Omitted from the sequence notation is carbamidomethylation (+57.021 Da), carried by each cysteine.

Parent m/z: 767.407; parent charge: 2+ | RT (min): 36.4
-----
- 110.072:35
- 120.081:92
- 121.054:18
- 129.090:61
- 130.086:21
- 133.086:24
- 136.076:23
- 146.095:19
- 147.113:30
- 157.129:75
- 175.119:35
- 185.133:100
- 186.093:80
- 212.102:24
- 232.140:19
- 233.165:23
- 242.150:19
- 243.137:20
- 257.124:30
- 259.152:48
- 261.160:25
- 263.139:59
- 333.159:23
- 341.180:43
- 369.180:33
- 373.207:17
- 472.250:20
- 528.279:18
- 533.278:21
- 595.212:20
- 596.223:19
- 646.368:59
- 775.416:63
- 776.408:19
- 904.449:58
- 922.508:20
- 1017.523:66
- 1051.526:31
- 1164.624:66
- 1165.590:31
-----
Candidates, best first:
1) LAGQFLEELRNPF: 99%
Modifications: none; Molecular formula: C71H108N18O20; Matched intensity: 37%; Protein match: Myelin-oligodendrocyte glycoprotein (Mog, Q61885); Location: 234-246; Precursor neutral mass: 1532.799 Da
Labelled peaks: {"120.081": "F immonium", "242.150": "b3+", "257.124": "int AGQ", "263.139": "y2+", "528.279": "int EELR", "533.278": "y4+", "646.368": "y5+", "775.416": "y6+", "904.449": "y7+", "1017.523": "y8+", "1164.624": "y9+"}

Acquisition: The specimen is from Mus musculus. The study asks how aging changes the amount and protein cargo of extracellular vesicles in the mouse brain. EV fractions were isolated from hemibrains of 4-, 12- and 22-month-old mice (6 per age, both sexes) and profiled by label-free proteomics. Conditions of this sample: strain: C57BL/6J; material: brain extracellular vesicles. For digestion, trypsin was used. Recorded on Q Exactive HF.